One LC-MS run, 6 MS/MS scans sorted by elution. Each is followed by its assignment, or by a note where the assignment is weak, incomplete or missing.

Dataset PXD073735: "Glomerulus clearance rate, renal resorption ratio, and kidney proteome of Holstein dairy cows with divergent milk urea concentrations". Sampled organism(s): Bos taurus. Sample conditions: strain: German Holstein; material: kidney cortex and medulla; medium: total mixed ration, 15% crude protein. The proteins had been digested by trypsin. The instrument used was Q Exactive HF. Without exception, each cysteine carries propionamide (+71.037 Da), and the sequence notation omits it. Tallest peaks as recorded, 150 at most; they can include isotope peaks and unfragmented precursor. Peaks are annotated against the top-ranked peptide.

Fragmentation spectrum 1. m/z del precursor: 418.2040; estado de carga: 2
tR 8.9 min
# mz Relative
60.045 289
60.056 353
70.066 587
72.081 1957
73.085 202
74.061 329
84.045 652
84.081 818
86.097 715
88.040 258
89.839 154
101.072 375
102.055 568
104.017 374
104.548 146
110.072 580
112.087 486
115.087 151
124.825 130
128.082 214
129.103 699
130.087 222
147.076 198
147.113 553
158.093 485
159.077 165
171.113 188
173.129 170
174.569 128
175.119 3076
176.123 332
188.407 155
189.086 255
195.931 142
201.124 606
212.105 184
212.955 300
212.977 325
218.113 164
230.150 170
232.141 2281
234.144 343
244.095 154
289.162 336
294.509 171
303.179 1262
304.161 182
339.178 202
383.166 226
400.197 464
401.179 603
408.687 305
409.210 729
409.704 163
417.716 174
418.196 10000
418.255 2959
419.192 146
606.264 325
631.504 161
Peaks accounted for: -
Candidate sequences: unidentified

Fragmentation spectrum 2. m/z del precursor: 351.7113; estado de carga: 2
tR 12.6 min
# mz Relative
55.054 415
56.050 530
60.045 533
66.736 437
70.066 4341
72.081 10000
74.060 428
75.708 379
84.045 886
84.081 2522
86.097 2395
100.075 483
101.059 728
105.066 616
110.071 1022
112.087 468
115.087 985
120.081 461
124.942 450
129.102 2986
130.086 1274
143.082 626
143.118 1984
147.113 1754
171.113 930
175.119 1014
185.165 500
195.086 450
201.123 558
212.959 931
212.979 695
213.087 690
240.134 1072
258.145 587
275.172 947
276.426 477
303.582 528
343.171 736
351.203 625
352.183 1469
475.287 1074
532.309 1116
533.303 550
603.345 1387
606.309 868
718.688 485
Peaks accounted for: 147.113 is y1, 275.172 is y2, 475.287 is y4, 532.309 is y5, 603.345 is y6, 171.113 is b2, 129.102 is y1-H2O, 130.086 is y1-NH3, 258.145 is y2-NH3, 143.118 is a2, 201.123 is SL internal, 60.045 is imm S, 72.081 is imm V, 84.045 is imm Q-NH3, 84.081 is imm K-NH3, 86.097 is imm L/I
Candidate sequences: {"VAGSLQK": "good"}
Matched intensity: 57%; Bonds covered: 5 of 6; Protein: Charged multivesicular body protein 3 (CHMP3, Q58CS7); Order taken from the database: S4-L5

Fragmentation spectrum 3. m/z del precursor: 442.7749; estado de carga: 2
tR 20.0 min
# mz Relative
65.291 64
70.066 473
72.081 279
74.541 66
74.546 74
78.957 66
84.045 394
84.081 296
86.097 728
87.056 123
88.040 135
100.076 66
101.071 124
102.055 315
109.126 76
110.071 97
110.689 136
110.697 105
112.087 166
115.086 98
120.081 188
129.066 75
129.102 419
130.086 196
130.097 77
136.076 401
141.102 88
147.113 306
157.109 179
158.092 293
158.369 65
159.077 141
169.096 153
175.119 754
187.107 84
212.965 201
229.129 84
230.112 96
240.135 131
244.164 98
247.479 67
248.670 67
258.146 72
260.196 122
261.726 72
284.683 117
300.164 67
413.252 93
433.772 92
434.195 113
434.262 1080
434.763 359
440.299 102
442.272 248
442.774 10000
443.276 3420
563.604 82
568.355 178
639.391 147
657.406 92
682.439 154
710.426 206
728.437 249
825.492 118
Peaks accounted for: 175.119 is y1, 657.406 is y6, 728.437 is y7, 440.299 is b4, 568.355 is b5, 284.683 is b5++, 639.391 is b6, 710.426 is b7, 157.109 is y1-H2O, 158.092 is y1-NH3, 229.129 is y2-NH3, 300.164 is y3-NH3, 682.439 is a7, 433.772 is prec-H2O++, 434.262 is prec-NH3++, 442.774 is prec++, 72.081 is imm V, 84.045 is imm Q-NH3, 86.097 is imm L/I, 101.071 is imm Q, 112.087 is imm R-NH3, 434.763 is prec-NH3++ 13C, 443.276 is prec++ 13C
Candidate sequences: {"RAVLQAAR": "good"}
Matched intensity: 76%; Bonds covered: 6 of 7; Protein: Hypoxia up-regulated protein 1 (HYOU1, A0A3Q1MJM1); Order taken from the database: V3-L4

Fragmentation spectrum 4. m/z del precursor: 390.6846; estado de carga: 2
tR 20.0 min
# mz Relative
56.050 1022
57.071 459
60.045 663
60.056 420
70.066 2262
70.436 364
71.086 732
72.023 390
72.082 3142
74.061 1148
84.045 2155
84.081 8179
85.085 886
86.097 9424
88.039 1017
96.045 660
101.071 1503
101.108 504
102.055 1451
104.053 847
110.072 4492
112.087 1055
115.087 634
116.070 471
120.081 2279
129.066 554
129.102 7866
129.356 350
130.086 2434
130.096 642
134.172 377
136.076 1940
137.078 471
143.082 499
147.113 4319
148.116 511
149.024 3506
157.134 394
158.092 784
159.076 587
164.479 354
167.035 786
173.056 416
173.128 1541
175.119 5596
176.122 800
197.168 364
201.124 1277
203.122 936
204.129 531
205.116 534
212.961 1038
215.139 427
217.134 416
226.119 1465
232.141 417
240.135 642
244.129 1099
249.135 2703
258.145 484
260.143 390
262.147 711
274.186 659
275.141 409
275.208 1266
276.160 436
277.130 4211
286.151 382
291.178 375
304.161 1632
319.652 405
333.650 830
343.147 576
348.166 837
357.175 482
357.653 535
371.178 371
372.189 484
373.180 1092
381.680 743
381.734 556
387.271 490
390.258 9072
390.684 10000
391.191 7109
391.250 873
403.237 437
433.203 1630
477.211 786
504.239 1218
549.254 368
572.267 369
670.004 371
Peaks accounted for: -
Candidate sequences: unidentified

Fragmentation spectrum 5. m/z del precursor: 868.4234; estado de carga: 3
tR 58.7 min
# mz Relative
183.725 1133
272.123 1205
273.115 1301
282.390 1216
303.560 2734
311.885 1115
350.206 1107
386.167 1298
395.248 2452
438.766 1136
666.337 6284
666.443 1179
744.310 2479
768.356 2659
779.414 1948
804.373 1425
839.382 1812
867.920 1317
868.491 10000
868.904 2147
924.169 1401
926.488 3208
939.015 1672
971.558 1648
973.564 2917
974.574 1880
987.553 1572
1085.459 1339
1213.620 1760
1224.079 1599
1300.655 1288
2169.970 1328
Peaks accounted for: -
Candidate sequences: none found

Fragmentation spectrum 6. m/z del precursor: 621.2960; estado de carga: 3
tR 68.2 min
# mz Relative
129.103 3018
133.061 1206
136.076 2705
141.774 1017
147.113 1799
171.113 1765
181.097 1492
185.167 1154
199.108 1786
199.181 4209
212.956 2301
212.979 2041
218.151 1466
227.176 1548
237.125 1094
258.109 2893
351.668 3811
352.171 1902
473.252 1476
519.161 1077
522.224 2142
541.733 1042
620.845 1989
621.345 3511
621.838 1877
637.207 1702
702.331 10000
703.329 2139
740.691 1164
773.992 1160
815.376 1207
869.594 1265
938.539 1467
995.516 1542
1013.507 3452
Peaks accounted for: -
Candidate sequences: not identified